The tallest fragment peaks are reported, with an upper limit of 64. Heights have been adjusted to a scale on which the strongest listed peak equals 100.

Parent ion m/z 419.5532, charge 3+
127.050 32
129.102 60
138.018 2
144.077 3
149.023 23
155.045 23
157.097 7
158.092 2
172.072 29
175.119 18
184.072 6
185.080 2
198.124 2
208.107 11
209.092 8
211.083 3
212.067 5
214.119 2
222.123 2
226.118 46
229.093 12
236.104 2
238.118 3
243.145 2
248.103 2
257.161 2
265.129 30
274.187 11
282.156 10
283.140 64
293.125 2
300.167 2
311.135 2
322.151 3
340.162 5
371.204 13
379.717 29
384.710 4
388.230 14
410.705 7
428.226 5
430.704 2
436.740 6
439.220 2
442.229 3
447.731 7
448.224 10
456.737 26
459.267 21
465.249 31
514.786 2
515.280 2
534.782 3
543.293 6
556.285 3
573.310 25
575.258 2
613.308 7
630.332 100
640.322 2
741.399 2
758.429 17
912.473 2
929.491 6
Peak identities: y1 +R (175.119), y2 +V (274.187), y3 +N (388.230), y4 +A (459.267), y5 +N (573.310), y6 +G (630.332), y7 +K (758.429), y7(2+) (379.717), y8(2+) +N (436.740), y9 +G (929.491), y9(2+) (465.249), y10(2+) +V (514.786), y11(2+) +G (543.293), b2 +GN (172.072), b3 +G (229.093), y1-17 (158.092), y2-17 (257.161), y3-17 (371.204), y5-17 (556.285), y6-17 (613.308), y7-17 (741.399), y8-17(2+) (428.226), y9-17 (912.473), y9-17(2+) (456.737), y11-17(2+) (534.782), b2-17 (155.045), b3-18 (211.083), b3-17 (212.067), b4-17 (311.135), a2 (144.077), GV-28 internal (129.102), GV internal (157.097), NV internal (214.119), NK internal (243.145), GNK internal (300.167)
Proposed sequence: GNGVGNKGNANVR
Probability: 99%
Calculated monoisotopic mass: 1255.6381 Da
Explained intensity: 63%
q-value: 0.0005
Precursor neutral mass: 1255.638 Da

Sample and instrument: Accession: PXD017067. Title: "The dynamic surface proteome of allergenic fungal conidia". Recorded for this sample: material: resting conidia. enzyme=trypsin. Run on Q Exactive.